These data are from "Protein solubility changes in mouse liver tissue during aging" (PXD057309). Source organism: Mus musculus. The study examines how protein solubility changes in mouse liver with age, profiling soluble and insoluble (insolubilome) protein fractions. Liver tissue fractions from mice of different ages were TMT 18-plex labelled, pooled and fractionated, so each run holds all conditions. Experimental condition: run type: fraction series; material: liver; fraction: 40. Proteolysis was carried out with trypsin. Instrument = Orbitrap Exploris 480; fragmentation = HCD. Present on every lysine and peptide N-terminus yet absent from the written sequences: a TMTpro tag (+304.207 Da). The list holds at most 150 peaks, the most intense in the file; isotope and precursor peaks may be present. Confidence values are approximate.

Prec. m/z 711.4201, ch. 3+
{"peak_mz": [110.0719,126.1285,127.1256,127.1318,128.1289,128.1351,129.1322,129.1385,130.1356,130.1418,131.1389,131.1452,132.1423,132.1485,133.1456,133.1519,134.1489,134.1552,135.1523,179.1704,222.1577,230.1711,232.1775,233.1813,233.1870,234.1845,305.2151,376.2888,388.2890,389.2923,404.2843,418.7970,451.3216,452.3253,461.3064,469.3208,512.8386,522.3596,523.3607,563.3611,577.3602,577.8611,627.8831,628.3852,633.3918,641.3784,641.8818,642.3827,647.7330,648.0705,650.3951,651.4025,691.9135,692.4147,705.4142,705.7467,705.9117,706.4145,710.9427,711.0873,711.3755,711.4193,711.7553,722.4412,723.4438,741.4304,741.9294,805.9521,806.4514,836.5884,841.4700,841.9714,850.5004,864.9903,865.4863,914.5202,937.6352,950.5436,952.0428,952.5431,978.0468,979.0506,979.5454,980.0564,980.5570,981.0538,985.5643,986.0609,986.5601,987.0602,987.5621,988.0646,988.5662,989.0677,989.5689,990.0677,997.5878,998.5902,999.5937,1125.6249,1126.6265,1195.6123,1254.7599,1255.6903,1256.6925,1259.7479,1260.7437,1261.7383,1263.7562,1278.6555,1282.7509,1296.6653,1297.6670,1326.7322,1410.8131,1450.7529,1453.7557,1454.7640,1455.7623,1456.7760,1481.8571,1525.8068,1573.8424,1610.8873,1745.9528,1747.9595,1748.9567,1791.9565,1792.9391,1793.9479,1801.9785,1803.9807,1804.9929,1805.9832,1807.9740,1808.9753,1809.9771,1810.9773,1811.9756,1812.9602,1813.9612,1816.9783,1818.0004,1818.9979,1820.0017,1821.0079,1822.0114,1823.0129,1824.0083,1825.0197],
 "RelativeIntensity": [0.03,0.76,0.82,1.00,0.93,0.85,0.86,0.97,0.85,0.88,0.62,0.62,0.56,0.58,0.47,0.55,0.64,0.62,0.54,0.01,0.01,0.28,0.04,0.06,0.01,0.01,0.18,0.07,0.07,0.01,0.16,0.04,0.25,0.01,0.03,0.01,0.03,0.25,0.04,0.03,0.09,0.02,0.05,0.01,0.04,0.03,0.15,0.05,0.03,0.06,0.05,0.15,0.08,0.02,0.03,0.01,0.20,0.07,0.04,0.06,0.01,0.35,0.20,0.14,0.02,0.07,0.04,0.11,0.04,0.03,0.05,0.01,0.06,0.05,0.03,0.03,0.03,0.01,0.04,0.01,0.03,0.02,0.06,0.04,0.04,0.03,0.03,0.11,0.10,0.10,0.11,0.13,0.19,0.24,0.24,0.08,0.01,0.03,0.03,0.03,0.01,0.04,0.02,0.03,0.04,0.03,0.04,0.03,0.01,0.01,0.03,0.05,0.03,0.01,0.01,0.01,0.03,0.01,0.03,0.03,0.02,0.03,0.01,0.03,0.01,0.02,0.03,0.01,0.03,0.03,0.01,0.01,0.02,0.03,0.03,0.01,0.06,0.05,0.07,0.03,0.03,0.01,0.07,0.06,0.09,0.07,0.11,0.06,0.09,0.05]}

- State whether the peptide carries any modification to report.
  None.

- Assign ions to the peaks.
  y_1 451.3216
y_2 522.3596
y_3 651.4025
y_4 722.4412
y_5 850.5004
y_6 979.5454
y_8 1195.6123
y_9 1296.6653
y_10^2 864.9903
b_1 404.2843
b_2 836.5884
b_2^2 418.7970
b_3 937.6352
b_3^2 469.3208
b_4^2 512.8386
b_5^2 577.3602
b_6 1282.7509
b_6^2 641.8818
b_7 1410.8131
b_7^2 705.9117
b_8 1481.8571
b_8^2 741.4304
b_9 1610.8873
b_9^2 805.9521
b_10^2 841.4700
y_3-H2O 633.3918
y_9-H2O 1278.6555
a_1 376.2888
a_6 1254.7599
precursor-H2O^3 705.4142
precursor^3 711.4193
cleaved tag 305.2151
reporter ion 126.1285
reporter ion 127.1256
reporter ion 127.1318
reporter ion 128.1289
reporter ion 128.1351
reporter ion 129.1322
reporter ion 129.1385
reporter ion 130.1356
reporter ion 130.1418
reporter ion 131.1389
reporter ion 131.1452
reporter ion 132.1423
reporter ion 132.1485
reporter ion 133.1456
reporter ion 133.1519
reporter ion 134.1489
reporter ion 134.1552
reporter ion 135.1523
y_1 M+1 452.3253
y_2 M+1 523.3607
b_5^2 M+1 577.8611
b_6^2 M+1 642.3827
precursor-H2O^3 M+1 705.7467
b_7^2 M+1 706.4145
precursor^3 M+1 711.7553
y_4 M+1 723.4438
b_8^2 M+1 741.9294
b_9^2 M+1 806.4514
b_10^2 M+1 841.9714
y_10^2 M+1 865.4863
y_6 M+1 980.5570
y_9 M+1 1297.6670

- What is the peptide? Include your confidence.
  VKTSEEQAEAK
Estimated confidence: 99%
Also possible: none found

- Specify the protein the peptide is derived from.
  Geranylgeranyl transferase type-2 subunit alpha (Rabggta, Q9JHK4), residues 7 to 17.

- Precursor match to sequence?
  Expected m/z 711.4175; deviation +3.7 ppm.